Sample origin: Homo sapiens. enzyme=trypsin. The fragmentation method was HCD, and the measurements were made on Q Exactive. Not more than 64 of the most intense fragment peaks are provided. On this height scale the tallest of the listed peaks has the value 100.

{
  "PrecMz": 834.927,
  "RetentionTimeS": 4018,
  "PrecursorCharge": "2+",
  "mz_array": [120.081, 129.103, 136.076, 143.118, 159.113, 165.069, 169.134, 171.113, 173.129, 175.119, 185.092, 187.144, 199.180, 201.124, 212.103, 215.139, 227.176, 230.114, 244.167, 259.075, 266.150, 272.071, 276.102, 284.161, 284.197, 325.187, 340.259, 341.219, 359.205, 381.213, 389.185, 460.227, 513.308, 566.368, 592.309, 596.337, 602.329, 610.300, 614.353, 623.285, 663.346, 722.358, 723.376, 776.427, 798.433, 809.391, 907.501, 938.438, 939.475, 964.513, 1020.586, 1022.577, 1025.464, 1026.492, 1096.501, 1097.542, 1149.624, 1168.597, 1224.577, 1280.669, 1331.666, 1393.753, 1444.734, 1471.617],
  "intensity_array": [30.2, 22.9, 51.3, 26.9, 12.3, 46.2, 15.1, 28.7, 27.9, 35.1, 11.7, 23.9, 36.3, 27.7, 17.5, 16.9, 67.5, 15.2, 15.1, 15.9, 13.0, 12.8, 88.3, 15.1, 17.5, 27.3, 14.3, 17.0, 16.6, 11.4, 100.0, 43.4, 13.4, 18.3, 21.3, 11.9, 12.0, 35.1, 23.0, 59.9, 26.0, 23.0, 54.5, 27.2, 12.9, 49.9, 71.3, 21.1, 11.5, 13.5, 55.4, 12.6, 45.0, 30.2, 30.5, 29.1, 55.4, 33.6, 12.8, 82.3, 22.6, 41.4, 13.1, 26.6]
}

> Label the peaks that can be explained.
136.076 imm. Y
175.119 y(1)
212.103 b(2)-CH4SO
259.075 b(2)-NH3
276.102 b(2)
325.187 b(3)-CH4SO
341.219 int. ILN
389.185 b(3)
610.300 y(5)
723.376 y(6)
907.501 y(8)
1020.586 y(9)
1149.624 y(10)
1280.669 y(11)
1331.666 b(12)
1393.753 y(12)

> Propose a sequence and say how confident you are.
M[+15.9949]QLMELAILNGTYR (99%)

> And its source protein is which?
KH domain-containing RNA-binding protein QKI (QKI, Q96PU8), residues 192 to 205.

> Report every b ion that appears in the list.
b2, b3 and b12.